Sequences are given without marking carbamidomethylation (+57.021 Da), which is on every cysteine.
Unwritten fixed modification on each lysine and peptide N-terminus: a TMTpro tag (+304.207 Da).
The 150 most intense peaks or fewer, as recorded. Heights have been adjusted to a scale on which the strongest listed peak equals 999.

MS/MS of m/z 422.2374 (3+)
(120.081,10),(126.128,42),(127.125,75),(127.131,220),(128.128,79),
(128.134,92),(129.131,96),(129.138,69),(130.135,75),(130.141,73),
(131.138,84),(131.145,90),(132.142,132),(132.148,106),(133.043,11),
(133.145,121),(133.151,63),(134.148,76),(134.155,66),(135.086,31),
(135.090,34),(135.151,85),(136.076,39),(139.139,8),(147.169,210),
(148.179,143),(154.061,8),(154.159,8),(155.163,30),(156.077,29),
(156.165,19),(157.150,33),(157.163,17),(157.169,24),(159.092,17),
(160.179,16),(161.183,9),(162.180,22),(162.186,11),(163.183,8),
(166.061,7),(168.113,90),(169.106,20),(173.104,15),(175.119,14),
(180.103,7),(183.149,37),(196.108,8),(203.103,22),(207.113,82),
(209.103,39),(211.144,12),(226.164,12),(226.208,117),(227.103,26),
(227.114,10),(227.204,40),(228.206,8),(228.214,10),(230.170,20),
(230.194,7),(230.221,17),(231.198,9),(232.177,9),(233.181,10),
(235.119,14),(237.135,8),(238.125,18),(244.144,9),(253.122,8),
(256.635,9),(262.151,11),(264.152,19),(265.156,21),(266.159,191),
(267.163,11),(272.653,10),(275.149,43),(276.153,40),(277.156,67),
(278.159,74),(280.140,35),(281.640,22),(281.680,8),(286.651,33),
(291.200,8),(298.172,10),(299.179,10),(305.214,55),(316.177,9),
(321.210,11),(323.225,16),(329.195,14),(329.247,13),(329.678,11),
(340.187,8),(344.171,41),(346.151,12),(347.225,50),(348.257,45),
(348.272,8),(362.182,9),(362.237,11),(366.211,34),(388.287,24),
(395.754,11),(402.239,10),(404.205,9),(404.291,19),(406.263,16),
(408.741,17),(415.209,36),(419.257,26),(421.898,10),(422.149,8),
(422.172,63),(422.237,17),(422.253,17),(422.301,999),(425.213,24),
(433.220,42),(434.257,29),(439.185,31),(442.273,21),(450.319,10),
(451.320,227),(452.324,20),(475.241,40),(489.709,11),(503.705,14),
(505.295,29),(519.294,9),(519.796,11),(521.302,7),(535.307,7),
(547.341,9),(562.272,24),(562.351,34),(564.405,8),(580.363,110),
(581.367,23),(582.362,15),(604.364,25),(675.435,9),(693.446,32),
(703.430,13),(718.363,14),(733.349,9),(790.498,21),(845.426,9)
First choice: ELGVHYSR
Certainty: high, 90%
Calculated mass: 1263.6896 Da; Matched intensity: 32%; Bonds covered: 7 of 7; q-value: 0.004; Protein match: Arf-GAP with SH3 domain, ANK repeat and PH domain-containing protein 2 (Asap2, Q7SIG6); Location: 468-475
Interpreted peaks:
ion	m/z
reporter ion	126.128
reporter ion	127.125
reporter ion	127.131
reporter ion	128.128
reporter ion	128.134
reporter ion	129.131
reporter ion	129.138
reporter ion	130.135
reporter ion	130.141
reporter ion	131.138
reporter ion	131.145
reporter ion	132.142
reporter ion	132.148
reporter ion	133.145
reporter ion	133.151
reporter ion	134.148
reporter ion	134.155
reporter ion	135.151
imm. Y	136.076
y1	175.119
y2	262.151
y4^2	281.640
cleaved tag	305.214
a1	406.263
precursor^3	422.237
y3	425.213
b1	434.257
b2	547.341
y4	562.272
b3	604.364
a4	675.435
b4	703.430
y6	718.363

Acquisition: Source organism: Mus musculus. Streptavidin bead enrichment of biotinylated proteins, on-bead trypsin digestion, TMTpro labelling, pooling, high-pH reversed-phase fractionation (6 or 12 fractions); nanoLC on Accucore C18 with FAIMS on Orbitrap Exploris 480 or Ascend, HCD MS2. Recorded for this sample: extract: streptavidin-enriched biotinylated proteins; fraction: fraction 4. The proteins underwent trypsin digestion. The experiment used HCD for fragmentation.